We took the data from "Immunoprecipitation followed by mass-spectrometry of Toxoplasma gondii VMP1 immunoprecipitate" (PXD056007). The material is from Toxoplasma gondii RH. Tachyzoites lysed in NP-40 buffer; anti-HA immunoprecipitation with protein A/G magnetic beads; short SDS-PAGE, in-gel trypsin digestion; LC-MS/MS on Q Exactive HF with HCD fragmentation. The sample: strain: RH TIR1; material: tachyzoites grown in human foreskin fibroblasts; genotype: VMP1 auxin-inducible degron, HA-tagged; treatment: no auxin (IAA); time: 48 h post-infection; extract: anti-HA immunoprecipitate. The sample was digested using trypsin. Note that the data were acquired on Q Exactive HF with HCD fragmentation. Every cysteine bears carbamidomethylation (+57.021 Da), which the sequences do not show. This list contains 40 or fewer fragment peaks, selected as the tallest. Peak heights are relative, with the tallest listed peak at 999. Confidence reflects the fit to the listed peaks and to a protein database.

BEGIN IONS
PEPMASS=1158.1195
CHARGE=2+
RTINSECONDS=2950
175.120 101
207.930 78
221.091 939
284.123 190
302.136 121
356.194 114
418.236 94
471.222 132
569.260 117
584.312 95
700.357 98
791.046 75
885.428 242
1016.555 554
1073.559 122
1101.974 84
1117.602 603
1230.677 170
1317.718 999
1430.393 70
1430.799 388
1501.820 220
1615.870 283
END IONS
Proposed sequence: DSVLDGLNAISITPTWTLSGVR
Assignment confidence: 0.90
Mods: none; Elemental formula: C102H167N27O34; Monoisotopic mass: 2314.2169 Da; Mass error: +3.3 ppm; Explained intensity: 73%; Cleavages seen: 10 of 21; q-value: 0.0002; Protein match: Inositol polyphosphate-related phosphatase domain-containing protein (BN1205_047245, A0A125YZF9); Protein positions: 468-489; Species: Toxoplasma gondii; Observed mass: 2314.224 Da
Ions assigned: {"y1": 175.120, "b3-18": 284.123, "b3": 302.136, "internal-GLNA": 356.194, "y4": 418.236, "b6-18": 569.260, "b7": 700.357, "b9": 885.428, "y9": 1016.555, "y10": 1117.602, "y11": 1230.677, "y12": 1317.718, "y13": 1430.799, "y14": 1501.820, "y15": 1615.870}